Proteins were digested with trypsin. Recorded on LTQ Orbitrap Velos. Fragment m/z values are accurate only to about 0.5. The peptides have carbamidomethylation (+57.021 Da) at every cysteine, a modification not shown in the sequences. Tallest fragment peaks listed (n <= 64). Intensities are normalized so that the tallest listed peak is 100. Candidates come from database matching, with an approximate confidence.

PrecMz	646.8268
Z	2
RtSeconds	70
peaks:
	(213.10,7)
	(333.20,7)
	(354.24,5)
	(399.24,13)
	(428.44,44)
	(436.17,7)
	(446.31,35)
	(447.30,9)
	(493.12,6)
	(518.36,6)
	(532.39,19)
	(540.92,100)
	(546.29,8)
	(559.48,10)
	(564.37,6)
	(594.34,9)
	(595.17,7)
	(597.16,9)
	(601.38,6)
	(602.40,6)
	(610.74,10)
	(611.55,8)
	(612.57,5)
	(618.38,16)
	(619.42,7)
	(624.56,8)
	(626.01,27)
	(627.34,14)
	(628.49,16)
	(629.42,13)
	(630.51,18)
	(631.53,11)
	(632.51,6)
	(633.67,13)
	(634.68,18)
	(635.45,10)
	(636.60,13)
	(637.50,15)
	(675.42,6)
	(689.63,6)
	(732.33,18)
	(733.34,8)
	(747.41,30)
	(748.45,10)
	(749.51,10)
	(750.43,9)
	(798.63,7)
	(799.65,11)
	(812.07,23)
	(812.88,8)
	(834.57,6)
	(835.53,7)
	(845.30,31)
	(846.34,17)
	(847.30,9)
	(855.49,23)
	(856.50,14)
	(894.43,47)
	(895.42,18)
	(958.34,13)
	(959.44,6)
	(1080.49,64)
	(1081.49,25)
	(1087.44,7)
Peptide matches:
1. VLWFENDLEK, 0.99
Mods: none
Error: -4.5 ppm
Share of listed intensity explained: 37%
Bond coverage: 4 of 9
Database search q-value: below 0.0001
Neutral mass: 1291.639 Da
Residues whose order the peaks leave open: V1-L2, N6-K10
Marked peaks:
y5 618.38
y6 747.41
y7 894.43
y8 1080.49
y8 2+ 540.92
b2 213.10
b3 399.24
b4 546.29
b5 675.42
y5-NH3 601.38
a4 518.36
y5 isotope 619.42
y6 isotope 748.45
y7 isotope 895.42
y8 isotope 1081.49